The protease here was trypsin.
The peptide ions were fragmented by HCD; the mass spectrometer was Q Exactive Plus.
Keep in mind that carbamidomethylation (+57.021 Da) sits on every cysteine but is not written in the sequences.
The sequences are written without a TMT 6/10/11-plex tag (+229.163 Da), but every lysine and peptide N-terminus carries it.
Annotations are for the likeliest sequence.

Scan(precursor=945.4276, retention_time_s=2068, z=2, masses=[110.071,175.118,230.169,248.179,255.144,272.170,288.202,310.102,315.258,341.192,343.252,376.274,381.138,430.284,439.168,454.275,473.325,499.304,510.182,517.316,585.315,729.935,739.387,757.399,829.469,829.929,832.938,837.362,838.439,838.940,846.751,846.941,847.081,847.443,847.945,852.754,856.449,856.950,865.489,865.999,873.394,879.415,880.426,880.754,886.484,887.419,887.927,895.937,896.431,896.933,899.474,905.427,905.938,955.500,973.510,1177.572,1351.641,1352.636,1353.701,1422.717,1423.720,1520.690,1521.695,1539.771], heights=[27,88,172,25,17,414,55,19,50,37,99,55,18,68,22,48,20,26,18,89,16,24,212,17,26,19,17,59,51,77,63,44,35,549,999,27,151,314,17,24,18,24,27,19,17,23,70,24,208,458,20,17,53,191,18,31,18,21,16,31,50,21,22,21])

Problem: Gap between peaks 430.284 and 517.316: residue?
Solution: The gap amounts to 87.032; the matching residue is serine (S) at residue mass 87.032.

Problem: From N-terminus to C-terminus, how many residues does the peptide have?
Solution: Length: 15 residues.

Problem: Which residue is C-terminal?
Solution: Arginine [R].

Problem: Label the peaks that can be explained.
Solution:
- y1, 175.118
- tag ion, 230.169
- y2-17, 255.144
- y2, 272.170
- a1, 315.258
- y3-98, 341.192
- b1, 343.252
- b2, 430.284
- y3, 439.168
- y4-98, 454.275
- b3-18, 499.304
- b3, 517.316
- y5-98, 585.315
- y7-98, 739.387
- y7, 837.362
- b7, 886.484
- prec-98(2+), 896.431
- b8-98, 955.500
- b12-98, 1353.701
- b13-98, 1520.690
- b13-98 iso1, 1521.695

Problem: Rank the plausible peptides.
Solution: LSSPSQGS[+79.9663]PGMLS[+79.9663]PR (high)